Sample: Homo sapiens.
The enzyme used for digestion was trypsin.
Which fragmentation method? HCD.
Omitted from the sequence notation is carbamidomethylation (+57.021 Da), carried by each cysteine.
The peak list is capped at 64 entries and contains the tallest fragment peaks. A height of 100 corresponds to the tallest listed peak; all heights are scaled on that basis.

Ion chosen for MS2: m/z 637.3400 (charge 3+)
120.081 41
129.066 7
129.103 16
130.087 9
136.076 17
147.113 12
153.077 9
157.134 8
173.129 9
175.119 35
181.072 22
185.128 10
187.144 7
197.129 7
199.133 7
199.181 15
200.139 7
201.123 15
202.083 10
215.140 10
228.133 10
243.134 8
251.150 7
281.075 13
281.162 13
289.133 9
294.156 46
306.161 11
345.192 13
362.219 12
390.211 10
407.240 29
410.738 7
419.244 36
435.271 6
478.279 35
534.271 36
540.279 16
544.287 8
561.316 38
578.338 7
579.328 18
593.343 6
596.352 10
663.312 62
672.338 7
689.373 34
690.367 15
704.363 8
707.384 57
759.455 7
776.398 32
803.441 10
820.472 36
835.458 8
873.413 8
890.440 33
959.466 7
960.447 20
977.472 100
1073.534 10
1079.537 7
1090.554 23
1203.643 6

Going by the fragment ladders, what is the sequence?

The precursor is at m/z 637.3400, its charge is 3+, and its neutral mass is 1908.998 Da.

y series, read from the C-terminus, beginning at water plus a proton (19.018):
y1 175.119: +156.101 = R
y2 306.161: +131.042 = M
y3 419.244: +113.083 = L/I
y4 534.271: +115.027 = D
y5 663.312: +129.041 = E
y6 776.398: +113.086 = L/I
y7 890.440: +114.042 = N
y8 977.472: +87.032 = S
y9 1090.554: +113.082 = L/I
y10 1203.643: +113.089 = L/I
Beyond the last y ion, up to the whole peptide (MH+): 706.36 = a stretch of undetermined residues

The b series goes from the N-terminus, and its starting value is a proton (1.007):
b1 181.072: +180.065 = H with the terminal +43.01
b2 294.156: +113.084 = L/I
b3 407.240: +113.084 = L/I
b4 478.279: +71.039 = A
b5 579.328: +101.049 = T
b6 707.384: +128.056 = Q
b7 820.472: +113.088 = L/I

This spectrum was matched to (carb)-HLIATQLLSNLEDIMR, which has a computed mass of 1909.009 Da. These steps cannot tell L from I.

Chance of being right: 0.90
Annotation: a(1) = 153.077 | internal IA-CO = 157.134 | internal LS-CO = 173.129 | y(1) = 175.119 | b(1) = 181.072 | internal IA = 185.128 | internal NL-CO = 200.139 | internal LS = 201.123 | internal SN = 202.083 | internal LE-CO = 215.140 | internal NL = 228.133 | internal LE = 243.134 | b(5)-H2O^2+ = 281.162 | y(2)-NH3 = 289.133 | b(2) = 294.156 | y(2) = 306.161 | b(6)-H2O^2+ = 345.192 | b(3) = 407.240 | b(7)^2+ = 410.738 | y(3) = 419.244 | b(4) = 478.279 | y(4) = 534.271 | b(5)-H2O = 561.316 | b(5) = 579.328 | y(5) = 663.312 | b(6)-H2O = 689.373 | b(6) = 707.384 | y(6) = 776.398 | b(7)-NH3 = 803.441 | b(7) = 820.472 | y(7)-NH3 = 873.413 | y(7) = 890.440 | y(8)-H2O = 959.466 | y(8)-NH3 = 960.447 | y(8) = 977.472 | y(9)-NH3 = 1073.534 | y(9) = 1090.554 | y(10) = 1203.643